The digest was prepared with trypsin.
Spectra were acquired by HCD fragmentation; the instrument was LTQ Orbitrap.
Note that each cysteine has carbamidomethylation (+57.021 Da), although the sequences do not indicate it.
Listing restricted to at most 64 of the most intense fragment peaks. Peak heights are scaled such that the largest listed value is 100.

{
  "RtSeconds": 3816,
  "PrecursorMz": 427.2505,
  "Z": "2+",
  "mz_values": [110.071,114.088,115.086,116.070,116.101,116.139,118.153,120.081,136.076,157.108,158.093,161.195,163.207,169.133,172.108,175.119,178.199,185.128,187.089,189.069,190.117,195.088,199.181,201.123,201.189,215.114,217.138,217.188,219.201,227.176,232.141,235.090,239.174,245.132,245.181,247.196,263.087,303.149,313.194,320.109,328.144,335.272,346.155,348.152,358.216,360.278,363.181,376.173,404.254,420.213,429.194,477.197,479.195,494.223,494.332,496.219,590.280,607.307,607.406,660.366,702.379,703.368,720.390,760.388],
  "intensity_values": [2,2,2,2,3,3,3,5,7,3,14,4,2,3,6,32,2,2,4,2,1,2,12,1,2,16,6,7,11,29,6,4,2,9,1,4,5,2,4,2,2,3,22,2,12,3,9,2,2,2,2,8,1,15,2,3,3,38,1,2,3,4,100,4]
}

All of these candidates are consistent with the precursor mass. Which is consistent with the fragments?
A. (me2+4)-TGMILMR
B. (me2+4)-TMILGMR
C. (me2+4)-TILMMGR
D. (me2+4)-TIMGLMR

(me2+4)-TILMMGR, choice C.

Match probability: 0.90
Identified fragments:
mz,ion
720.390,y6+
607.307,y5+
175.119,y1+
227.176,internal IL
346.155,y3-NH3+
215.114,y2-NH3+
494.223,y4+
158.093,y1-NH3+
199.181,internal IL-CO
358.216,internal ILM
219.201,a2+
245.132,internal LM
363.181,y3+
477.197,y4-NH3+
232.141,y2+
217.138,internal LM-CO
263.087,internal MM
247.196,b2+
703.368,y6-NH3+
590.280,y5-NH3+
360.278,b3+
157.108,y1-H2O+
189.069,internal MG
320.109,internal MMG
376.173,internal LMM